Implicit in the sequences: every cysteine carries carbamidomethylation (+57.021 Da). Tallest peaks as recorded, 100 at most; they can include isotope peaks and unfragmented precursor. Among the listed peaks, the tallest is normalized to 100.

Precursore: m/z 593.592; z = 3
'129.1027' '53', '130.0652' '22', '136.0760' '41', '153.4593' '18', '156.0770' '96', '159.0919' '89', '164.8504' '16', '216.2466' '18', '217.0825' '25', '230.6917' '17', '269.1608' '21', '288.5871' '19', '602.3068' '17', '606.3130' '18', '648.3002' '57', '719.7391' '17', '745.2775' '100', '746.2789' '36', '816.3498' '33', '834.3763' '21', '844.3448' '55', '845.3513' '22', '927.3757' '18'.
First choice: DDDRDGAVTWSEYLH (very likely)
Modifications: none | Calculated mass: 1777.7544 Da | Share of listed intensity explained: 74% | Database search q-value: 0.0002 | From protein: Reticulocalbin-3 (LOC113501104, A0A7E5WB83) | Location: 131-145 | Neutral mass: 1777.754 Da
Peak annotations: 156.0770 y1, 269.1608 y2, 648.3002 y5, 834.3763 y6, 745.2775 b7, 844.3448 b8, 927.3757 b9-H2O, 816.3498 a8, 217.0825 int SE, 136.0760 Imm-Y, 159.0919 Imm-W, 746.2789 b7 M+1, 845.3513 b8 M+1

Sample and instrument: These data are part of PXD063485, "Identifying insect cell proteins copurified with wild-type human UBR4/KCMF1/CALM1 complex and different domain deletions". The analysed material came from Trichoplusia ni. Recorded for this sample: strain: High Five cells; material: purified recombinant human UBR4/KCMF1/CALM1 complex with copurified insect proteins; extract: HisTrap affinity and size-exclusion purification. The proteins were cleaved with Asp-N. MS instrument: Orbitrap Exploris 480 | fragmentation: HCD.